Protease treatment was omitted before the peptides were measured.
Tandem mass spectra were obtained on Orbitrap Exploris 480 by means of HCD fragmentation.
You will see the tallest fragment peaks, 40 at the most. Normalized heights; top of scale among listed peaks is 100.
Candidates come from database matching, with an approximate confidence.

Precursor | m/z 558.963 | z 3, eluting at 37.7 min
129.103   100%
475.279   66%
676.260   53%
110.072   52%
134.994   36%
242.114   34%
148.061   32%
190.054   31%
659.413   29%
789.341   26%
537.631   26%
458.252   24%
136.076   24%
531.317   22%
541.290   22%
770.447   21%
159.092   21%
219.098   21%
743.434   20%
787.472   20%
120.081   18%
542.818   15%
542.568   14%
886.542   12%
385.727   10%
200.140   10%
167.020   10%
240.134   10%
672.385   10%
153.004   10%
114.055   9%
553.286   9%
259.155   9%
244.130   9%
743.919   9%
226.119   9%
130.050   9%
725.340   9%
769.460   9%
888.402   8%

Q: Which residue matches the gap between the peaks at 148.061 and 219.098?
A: The gap comes to 71.037. The residue that fits is alanine (A), residue mass 71.037.

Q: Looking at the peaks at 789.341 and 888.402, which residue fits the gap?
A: Difference 99.061, in line with valine (V) (residue mass 99.068).

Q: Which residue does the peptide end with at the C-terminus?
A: It is glutamate (E).

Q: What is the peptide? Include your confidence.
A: [Acetyl]-M[Oxidation]DKNELVQKAKLAE
Confidence in the match: 0.99

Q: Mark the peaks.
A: 676.260 is b5+, 148.061 is y1+, 190.054 is b1+, 659.413 is y6+, 789.341 is b6+, 537.631 is p-CH4SO+++, 531.317 is y5+, 770.447 is y7-NH3+, 219.098 is y2+, 787.472 is y7+, 886.542 is y8+, 385.727 is y7-NH3++, 553.286 is p-NH3+++, 130.050 is y1-H2O+, 769.460 is y7-H2O+, 888.402 is b7+

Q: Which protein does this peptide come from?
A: 14-3-3 protein zeta/delta (YWHAZ, P63104, Homo sapiens), residues 1 to 14.

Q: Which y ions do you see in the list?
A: y1, y2, y5, y6, y7 and y8.

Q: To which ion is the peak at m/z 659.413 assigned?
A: The ion y6+ accounts for m/z 659.413: the last 6 residues (KAKLAE), charge 1+.